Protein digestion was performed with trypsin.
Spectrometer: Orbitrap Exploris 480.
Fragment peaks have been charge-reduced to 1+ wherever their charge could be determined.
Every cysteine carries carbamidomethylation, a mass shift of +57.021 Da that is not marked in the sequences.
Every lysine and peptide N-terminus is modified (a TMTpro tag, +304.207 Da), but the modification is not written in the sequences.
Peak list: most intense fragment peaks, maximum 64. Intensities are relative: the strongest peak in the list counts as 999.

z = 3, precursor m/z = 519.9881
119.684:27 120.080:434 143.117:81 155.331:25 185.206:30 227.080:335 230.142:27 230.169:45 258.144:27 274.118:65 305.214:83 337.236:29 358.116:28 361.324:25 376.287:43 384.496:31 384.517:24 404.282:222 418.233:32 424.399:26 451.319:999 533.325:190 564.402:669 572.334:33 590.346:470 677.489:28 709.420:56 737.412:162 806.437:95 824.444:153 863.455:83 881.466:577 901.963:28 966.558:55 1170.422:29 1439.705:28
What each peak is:
- immonium F, 120.080
- int SGL, 258.144
- tag ion, 305.214
- a1, 376.287
- b1, 404.282
- y1, 451.319
- b2, 533.325
- y2, 564.402
- b3-18, 572.334
- b3, 590.346
- y3, 677.489
- a4, 709.420
- b4, 737.412
- b5-18, 806.437
- b5, 824.444
- b6-18, 863.455
- b6, 881.466
Plausible peptides:
- VEGFSGLLK: 99%
PTMs: only the fixed ones
Elemental formula: C60[13C]14H122N12[15N]4O19
Error: +0.1 ppm
Matched intensity: 82%
Backbone bonds with an ion: 8 of 8
Neutral mass: 1556.942 Da